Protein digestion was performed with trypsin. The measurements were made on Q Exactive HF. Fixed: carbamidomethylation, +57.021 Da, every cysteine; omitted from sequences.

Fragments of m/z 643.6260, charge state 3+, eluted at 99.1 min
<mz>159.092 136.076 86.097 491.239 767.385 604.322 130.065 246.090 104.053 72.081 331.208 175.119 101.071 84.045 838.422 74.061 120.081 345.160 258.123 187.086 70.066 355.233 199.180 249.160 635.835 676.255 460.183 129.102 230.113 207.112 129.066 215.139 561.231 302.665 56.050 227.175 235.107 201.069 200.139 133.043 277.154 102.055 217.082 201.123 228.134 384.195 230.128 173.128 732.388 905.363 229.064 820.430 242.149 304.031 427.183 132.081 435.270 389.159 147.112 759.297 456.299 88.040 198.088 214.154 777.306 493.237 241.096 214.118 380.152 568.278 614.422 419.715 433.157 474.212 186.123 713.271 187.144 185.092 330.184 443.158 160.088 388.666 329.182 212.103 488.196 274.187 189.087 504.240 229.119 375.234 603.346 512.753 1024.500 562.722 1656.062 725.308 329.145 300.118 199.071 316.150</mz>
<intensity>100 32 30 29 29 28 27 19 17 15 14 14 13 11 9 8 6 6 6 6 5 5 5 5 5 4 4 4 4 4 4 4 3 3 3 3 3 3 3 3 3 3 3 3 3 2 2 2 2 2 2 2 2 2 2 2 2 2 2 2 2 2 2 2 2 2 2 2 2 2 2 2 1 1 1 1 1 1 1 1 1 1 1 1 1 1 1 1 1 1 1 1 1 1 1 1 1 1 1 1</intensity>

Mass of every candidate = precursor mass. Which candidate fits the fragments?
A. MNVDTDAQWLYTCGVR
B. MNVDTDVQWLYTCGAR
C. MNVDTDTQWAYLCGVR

Answer: C
A count of matched b and y ions gives 9 for A, 6 for B and 19 for C.

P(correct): 0.99
Marked peaks: V immonium 72.081; T immonium 74.061; Q-17 immonium 84.045; L/I immonium 86.097; D immonium 88.040; Q immonium 101.071; M immonium 104.053; C(cam) immonium 133.043; Y immonium 136.076; W immonium 159.092; y1 175.119; int(NV-28) 186.123; int(DT-28) 189.087; int(DT-18) 199.071; int(AY-28) 207.112; int(TQ-18) 212.103; int(NV) 214.118; int(DT) 217.082; b2-17 229.064; int(TQ) 230.113; int(WA-28) 230.128; int(AY) 235.107; b2 246.090; int(YL-28) 249.160; int(WA) 258.123; y2 274.187; int(YL) 277.154; y5^2+ 302.665; int(VDT) 316.150; int(NVD) 329.145; y3 331.208; b3 345.160; y6^2+ 384.195; y7^2+ 419.715; int(DTDT) 433.157; b4-17 443.158; b4 460.183; y4-17 474.212; y4 491.239; y8-17^2+ 504.240; y8^2+ 512.753; b5 561.231; y5 604.322; b6 676.255; b7-18 759.297; y6 767.385; b7 777.306; y7 838.422; b8 905.363; y8 1024.500